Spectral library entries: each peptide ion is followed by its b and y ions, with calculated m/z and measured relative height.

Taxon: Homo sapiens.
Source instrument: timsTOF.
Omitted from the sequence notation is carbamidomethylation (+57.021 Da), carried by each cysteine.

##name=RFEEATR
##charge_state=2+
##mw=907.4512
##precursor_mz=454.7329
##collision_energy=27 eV
m/z,I(rel),label
276.167,32,y2
304.177,20,b2
347.204,32,y3
433.219,96,b3
476.246,45,y4
562.262,32,b4
605.289,26,y5
633.299,58,b5
734.347,56,b6
752.357,100,y6
//

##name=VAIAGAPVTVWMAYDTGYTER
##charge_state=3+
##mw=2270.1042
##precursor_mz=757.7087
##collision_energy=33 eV
m/z,I(rel),label
284.197,82,b3
355.234,50,b4
412.255,29,b5
568.273,76,y4
603.758,23,y10^2
994.465,100,y18^2
1051.007,72,y19^2
//

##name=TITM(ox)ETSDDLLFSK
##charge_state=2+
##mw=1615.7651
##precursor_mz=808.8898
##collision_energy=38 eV
m/z,I(rel),label
215.139,80,b2
316.187,25,b3
381.213,55,y3
463.222,32,b4
494.297,36,y4
592.265,49,b5
607.381,44,y5
693.312,30,b6
780.344,31,b7
895.371,100,b8
924.467,39,y8
1025.515,49,y9
1154.558,32,y10
1236.566,32,b11
1301.593,49,y11
1402.641,32,y12
//

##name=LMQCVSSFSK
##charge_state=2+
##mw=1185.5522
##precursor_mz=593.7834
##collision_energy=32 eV
m/z,I(rel),label
245.132,53,b2
373.190,48,b3
468.245,100,y4
533.221,26,b4
555.277,62,y5
654.346,21,y6
814.376,71,y7
942.435,42,y8
1073.475,17,y9
//

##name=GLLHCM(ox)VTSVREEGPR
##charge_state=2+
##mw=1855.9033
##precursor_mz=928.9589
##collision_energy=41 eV
m/z,I(rel),label
842.448,100,y7
928.438,77,b8
929.480,69,y8
1114.538,100,b10
1129.596,47,y10
//

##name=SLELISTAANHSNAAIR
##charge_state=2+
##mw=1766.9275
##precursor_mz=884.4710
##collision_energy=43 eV
m/z,I(rel),label
201.123,67,b2
330.166,54,b3
359.240,48,y3
430.277,83,y4
443.250,42,b4
544.320,59,y5
556.334,59,b5
631.352,92,y6
643.366,27,b6
768.411,66,y7
815.451,30,b8
882.454,74,y8
886.488,100,b9
953.491,32,y9
1024.528,50,y10
1125.576,45,y11
1137.590,65,b11
1212.608,69,y12
1224.622,57,b12
1325.692,81,y13
//

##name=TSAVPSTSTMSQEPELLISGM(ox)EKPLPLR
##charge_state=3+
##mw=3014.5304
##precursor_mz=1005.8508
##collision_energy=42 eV
m/z,I(rel),label
260.124,24,b3
359.193,44,b4
385.256,50,y3
456.245,100,b5
543.277,39,b6
595.393,38,y5
628.855,75,y11^2
644.325,42,b7
685.397,34,y12^2
731.357,52,b8
854.987,81,y15^2
1027.054,50,y18^2
1056.587,35,y9
1092.574,84,y19^2
1143.098,50,y20^2
1143.619,56,y10
1186.614,46,y21^2
1237.137,53,y22^2
1280.653,40,y23^2
1307.578,27,b13
1329.180,42,y24^2
1414.233,55,y26^2
//

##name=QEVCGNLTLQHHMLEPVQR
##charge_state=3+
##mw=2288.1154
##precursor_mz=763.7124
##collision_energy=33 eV
m/z,I(rel),label
258.108,32,b2
357.177,44,b3
499.299,30,y4
505.266,47,y8^2
517.208,32,b4
573.795,51,y9^2
574.229,18,b5
628.341,68,y5
637.825,35,y10^2
688.272,50,b6
694.367,61,y11^2
741.425,20,y6
744.891,52,y12^2
801.433,26,y13^2
858.454,22,y14^2
872.466,29,y7
886.965,47,y15^2
895.919,23,b15^2
966.980,100,y16^2
1009.525,22,y8
1015.488,22,b9
1016.514,70,y17^2
1081.036,30,y18^2
1143.546,18,b10
1146.584,45,y9
1280.605,27,b11
//

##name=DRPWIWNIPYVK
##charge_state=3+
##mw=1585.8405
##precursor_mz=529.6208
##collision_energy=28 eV
m/z,I(rel),label
334.679,87,b5^2
409.245,33,y3
506.297,100,y4
555.267,37,b4
619.381,27,y5
668.352,50,b5
733.424,40,y6
854.431,22,b6
919.504,29,y7
968.474,61,b7
//

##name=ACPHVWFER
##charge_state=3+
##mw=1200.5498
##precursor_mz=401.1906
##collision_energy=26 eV
m/z,I(rel),label
304.162,68,y2
437.222,79,y6^2
451.230,47,y3
466.187,35,b4
485.748,31,y7^2
565.764,41,y8^2
637.309,100,y4
736.378,90,y5
873.437,37,y6
970.489,38,y7
//

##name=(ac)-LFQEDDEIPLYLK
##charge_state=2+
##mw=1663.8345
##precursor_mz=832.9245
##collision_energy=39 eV
m/z,I(rel),label
260.197,54,y2
303.170,60,b2
423.260,40,y3
431.229,94,b3
536.344,56,y4
560.271,22,b4
633.397,77,y5
675.298,36,b5
746.481,48,y6
790.325,70,b6
875.524,35,y7
919.368,35,b7
990.551,23,y8
1032.452,22,b8
1105.578,25,y9
1234.620,100,y10
1362.679,41,y11
1509.747,45,y12
//

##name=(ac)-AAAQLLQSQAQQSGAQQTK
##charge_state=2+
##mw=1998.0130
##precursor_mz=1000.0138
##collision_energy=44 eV
m/z,I(rel),label
248.160,41,y2
376.219,53,y3
384.188,75,b4
497.272,61,b5
504.278,52,y4
575.315,79,y5
610.356,48,b6
632.336,36,y6
719.368,41,y7
738.414,100,b7
825.446,25,b8
847.427,34,y8
953.505,47,b9
975.485,55,y9
1024.542,29,b10
1046.522,35,y10
1152.601,50,b11
1174.581,21,y11
1261.613,83,y12
1280.659,44,b12
1367.691,25,b13
1389.672,61,y13
1502.756,25,y14
1615.840,29,y15
//

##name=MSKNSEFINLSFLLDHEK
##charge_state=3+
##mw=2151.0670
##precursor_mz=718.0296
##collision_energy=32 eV
m/z,I(rel),label
451.243,60,y7^2
461.218,81,b4
626.306,57,b11^2
812.924,100,b14^2
901.478,49,y7
937.445,37,b8
1251.604,32,b11
//

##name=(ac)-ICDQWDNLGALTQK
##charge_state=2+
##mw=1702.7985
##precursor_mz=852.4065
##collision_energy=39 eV
m/z,I(rel),label
275.171,21,y2
316.133,33,b2
376.219,81,y3
431.159,49,b3
489.303,61,y4
559.218,28,b4
560.340,16,y5
617.362,61,y6
730.446,27,y7
745.297,36,b5
844.489,35,y8
860.324,42,b6
959.516,100,y9
974.367,25,b7
1087.451,54,b8
1144.473,39,b9
1145.595,31,y10
1215.510,34,b10
1273.654,27,y11
1328.594,13,b11
1388.680,35,y12
1548.711,16,y13
//